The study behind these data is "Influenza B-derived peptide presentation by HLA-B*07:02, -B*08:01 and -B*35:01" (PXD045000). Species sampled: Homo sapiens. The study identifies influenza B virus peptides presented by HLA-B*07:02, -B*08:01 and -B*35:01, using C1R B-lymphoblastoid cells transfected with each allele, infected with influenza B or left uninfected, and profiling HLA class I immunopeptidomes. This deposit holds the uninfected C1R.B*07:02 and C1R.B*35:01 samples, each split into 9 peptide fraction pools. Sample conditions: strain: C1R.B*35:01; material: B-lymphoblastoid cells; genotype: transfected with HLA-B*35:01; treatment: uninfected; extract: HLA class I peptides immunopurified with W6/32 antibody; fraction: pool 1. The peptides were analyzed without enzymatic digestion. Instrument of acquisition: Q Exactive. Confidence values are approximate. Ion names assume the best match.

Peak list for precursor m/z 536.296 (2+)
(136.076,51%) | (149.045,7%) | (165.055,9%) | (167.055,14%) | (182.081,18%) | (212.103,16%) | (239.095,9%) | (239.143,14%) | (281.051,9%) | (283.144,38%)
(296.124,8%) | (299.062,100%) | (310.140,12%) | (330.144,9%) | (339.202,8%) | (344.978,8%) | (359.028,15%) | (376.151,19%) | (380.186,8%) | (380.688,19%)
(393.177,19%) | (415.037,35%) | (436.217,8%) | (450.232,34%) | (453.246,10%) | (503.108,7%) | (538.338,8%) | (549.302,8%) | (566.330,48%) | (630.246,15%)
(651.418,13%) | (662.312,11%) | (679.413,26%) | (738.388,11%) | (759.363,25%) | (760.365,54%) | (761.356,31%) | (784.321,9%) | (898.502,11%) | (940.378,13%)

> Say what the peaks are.
y1 +Y: 182.081
y2 +N: 296.124
y3 +P: 393.177
b4: 339.202
b6 +IN: 566.330
b7 +I: 679.413
y3-NH3: 376.151
b6-NH3: 549.302
a6: 538.338
a7: 651.418
int(PAGIN): 453.246
imm. Y: 136.076

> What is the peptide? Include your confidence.
IPAGINIPNY
Match probability: 95%
Runners-up: -